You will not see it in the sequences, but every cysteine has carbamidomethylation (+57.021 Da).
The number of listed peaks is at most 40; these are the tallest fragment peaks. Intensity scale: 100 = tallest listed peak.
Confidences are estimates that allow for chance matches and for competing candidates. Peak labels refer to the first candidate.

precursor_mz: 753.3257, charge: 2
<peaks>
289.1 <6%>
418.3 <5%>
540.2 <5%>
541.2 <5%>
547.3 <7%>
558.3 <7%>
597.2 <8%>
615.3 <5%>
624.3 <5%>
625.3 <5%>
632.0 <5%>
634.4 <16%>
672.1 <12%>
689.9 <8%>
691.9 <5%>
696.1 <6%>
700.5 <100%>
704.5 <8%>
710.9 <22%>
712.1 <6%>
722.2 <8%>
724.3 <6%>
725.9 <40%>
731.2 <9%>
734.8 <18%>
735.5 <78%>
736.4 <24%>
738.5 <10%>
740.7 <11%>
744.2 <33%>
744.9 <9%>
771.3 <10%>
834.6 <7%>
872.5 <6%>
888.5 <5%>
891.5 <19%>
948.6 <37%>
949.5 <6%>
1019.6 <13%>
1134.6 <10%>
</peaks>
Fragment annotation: 418.3 -> y3 +ENR, 547.3 -> y4 +E, 634.4 -> y5 +S, 735.5 -> y6 +T, 834.6 -> y7 +V, 891.5 -> y8 +G, 948.6 -> y9 +G, 1019.6 -> y10 +A, 1134.6 -> y11 +D, 632.0 -> y12++ +Q, 558.3 -> b6, 615.3 -> b7 +G, 771.3 -> b9 +GV, 872.5 -> b10 +T, 540.2 -> b6-H2O, 597.2 -> b7-H2O, 744.2 -> precursor-H2O++, 736.4 -> y6 iso1, 949.5 -> y9 iso1
Rank 1: GGEQDAGGVTSEENR, probability 99%
Theoretical neutral mass: 1504.6390 Da | Share of listed intensity explained: 50%

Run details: This one is from Trypanosoma brucei brucei TREU927. Digestion protease: trypsin. For these measurements the instrument was LTQ Orbitrap Elite. Fragments were measured at unit resolution, so match them within 0.5 m/z.